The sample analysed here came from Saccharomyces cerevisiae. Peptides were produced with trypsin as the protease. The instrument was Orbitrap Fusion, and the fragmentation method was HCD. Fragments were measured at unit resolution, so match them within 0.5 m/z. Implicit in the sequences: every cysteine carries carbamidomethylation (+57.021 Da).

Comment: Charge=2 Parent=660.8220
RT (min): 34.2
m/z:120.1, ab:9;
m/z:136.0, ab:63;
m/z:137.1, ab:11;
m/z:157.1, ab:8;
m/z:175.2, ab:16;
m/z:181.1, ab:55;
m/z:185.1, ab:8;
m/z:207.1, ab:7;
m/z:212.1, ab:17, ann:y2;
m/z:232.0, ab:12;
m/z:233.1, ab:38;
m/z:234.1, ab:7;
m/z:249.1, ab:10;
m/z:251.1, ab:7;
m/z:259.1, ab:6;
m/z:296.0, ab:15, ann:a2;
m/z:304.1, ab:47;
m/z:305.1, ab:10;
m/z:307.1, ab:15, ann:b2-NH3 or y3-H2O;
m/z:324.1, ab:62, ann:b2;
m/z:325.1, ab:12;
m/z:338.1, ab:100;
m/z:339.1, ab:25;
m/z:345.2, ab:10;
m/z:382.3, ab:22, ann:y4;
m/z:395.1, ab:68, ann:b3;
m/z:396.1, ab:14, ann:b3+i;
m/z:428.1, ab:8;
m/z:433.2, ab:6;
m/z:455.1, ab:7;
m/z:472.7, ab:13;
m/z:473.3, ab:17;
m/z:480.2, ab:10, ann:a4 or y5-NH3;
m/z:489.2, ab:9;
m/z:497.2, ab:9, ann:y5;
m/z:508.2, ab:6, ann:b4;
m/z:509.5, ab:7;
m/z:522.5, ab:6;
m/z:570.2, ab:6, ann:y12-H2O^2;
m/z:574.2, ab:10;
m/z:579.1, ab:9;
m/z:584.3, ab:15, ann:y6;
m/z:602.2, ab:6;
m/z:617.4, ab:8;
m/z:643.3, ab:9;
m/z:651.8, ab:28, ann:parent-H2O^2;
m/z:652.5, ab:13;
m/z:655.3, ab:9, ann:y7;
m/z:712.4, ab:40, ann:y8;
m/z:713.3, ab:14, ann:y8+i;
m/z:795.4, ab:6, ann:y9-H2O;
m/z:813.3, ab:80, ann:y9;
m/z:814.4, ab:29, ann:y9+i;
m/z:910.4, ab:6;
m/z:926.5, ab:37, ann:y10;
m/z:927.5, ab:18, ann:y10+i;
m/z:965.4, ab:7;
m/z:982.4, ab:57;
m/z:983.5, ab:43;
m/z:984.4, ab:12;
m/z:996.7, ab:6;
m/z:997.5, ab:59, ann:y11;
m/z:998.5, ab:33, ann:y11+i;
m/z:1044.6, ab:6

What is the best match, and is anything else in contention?
YCAITGASDGIGK(+8.01)
Certainty: almost certain, 99%